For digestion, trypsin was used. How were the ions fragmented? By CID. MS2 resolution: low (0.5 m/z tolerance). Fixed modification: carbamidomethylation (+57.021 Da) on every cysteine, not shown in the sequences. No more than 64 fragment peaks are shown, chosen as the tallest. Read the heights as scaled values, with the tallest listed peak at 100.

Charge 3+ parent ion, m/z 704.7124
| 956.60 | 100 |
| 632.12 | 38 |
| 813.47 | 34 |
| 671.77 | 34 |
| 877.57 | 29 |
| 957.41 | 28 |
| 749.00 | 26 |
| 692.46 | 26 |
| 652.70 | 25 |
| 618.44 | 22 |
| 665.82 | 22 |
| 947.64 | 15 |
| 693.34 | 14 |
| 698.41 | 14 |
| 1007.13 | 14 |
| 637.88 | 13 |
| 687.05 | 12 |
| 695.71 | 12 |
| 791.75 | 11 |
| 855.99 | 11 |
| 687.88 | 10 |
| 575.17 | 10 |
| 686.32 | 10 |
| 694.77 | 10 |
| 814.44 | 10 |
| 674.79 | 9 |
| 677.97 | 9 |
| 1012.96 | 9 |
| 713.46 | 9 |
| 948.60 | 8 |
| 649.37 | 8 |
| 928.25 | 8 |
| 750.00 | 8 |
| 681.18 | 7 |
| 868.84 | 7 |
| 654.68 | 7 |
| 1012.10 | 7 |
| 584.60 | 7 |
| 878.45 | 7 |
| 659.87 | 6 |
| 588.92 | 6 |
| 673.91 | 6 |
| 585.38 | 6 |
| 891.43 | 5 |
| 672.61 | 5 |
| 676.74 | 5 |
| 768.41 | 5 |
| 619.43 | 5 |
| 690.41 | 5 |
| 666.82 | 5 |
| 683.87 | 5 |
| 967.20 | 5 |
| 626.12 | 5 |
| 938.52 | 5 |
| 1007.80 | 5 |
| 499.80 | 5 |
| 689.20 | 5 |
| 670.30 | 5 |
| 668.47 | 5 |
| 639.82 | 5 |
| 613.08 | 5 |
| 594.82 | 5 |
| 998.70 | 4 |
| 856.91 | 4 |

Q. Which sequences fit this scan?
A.
- VTGTQEAQEGLQGQLGALRR | confident, 99%

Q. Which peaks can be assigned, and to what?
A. y12++ at 649.37 | y19+++ at 671.77 | y13++ at 713.46 | y14++ at 749.00 | y7+ at 813.47 | y7+ iso1 at 814.44 | y16++ at 877.57 | y18++ at 956.60 | y19++ at 1007.13